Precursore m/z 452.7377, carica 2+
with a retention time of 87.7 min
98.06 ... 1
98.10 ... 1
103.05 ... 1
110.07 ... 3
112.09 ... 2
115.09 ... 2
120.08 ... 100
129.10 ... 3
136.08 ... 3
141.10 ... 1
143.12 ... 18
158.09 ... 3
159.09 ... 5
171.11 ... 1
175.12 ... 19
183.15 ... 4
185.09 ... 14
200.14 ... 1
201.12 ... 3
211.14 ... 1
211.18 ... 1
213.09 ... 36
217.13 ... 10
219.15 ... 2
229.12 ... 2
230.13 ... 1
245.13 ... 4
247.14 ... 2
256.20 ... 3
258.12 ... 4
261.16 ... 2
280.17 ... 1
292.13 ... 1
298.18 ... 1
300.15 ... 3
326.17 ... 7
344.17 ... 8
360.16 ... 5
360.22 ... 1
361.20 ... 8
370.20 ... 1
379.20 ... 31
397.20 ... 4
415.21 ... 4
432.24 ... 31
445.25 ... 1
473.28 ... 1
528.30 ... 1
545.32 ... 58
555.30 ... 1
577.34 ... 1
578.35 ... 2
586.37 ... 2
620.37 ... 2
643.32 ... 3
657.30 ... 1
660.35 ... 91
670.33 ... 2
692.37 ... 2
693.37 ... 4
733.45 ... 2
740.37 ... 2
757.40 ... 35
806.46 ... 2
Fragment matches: 112.09 (imm. R-NH3) | 120.08 (imm. F) | 158.09 (y1-NH3+) | 159.09 (imm. W) | 175.12 (y1+) | 185.09 (int PD-CO) | 213.09 (int PD) | 217.13 (a2+) | 230.13 (int AW-CO) | 245.13 (b2+) | 258.12 (int AW) | 300.15 (int DIA) | 326.17 (int PDI) | 344.17 (y2-NH3+) | 360.16 (b3+) | 361.20 (y2+) | 370.20 (y6-H2O++) | 379.20 (y6++) | 415.21 (y3-NH3+) | 432.24 (y3+) | 528.30 (y4-NH3+) | 545.32 (y4+) | 643.32 (y5-NH3+) | 660.35 (y5+) | 740.37 (y6-NH3+) | 757.40 (y6+)
Match: FPDIAWR
P(correct): 0.99
Other candidates: none
PTMs: none; Molecular formula: C44H61N11O10; Precursor mass error: +0.6 ppm; Intensity explained: 84%; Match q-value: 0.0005; Protein's organism: Cupriavidus metallidurans; Order not shown by the fragments: none

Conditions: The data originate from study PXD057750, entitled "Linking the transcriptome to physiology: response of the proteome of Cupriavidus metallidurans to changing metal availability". Sample organism: Cupriavidus metallidurans CH34. The sample: medium: Tris-buffered mineral salt medium with sodium gluconate. Proteins were cut into peptides with trypsin. MS/MS on Orbitrap Exploris 480, fragmentation by HCD.